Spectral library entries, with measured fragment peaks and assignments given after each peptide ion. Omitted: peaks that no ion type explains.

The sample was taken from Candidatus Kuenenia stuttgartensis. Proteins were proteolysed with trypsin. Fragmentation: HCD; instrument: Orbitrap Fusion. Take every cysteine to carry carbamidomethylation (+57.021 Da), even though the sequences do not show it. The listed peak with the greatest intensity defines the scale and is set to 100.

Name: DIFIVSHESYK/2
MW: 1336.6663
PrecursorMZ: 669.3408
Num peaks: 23
120.082 41 Imm-F
129.103 14 y1-18
136.077 9 Imm-Y
147.114 9 y1
201.125 100 a2
229.120 62 b2
233.166 22 internal-IF-28
261.161 13 internal-IF
354.143 6 internal-SHE
376.189 47 b3
397.210 9 y3
425.211 7 y7^2+
453.212 5 internal-VSHE
481.753 5 y8^2+
489.273 10 b4
526.254 10 y4
555.288 25 y9^2+
663.315 22 y5
750.346 56 y6
831.404 6 y7-18
849.415 96 y7
962.500 43 y8
1109.569 41 y9
Probability correct: 99%

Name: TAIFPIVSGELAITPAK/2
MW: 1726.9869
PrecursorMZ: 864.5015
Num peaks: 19
155.082 10 b2-18
173.093 45 b2
268.167 52 b3-18
286.178 87 b3
310.214 59 internal-PIV
315.204 31 y3
399.262 90 internal-LAIT
405.252 9 a4
416.252 26 y4
433.247 9 b4
600.375 9 y6
648.385 21 y13^2+
721.920 13 y14^2+
899.524 18 y9
986.556 48 y10
1085.625 38 y11
1198.711 12 y12
1295.763 100 y13
1442.833 13 y14
Probability correct: 99%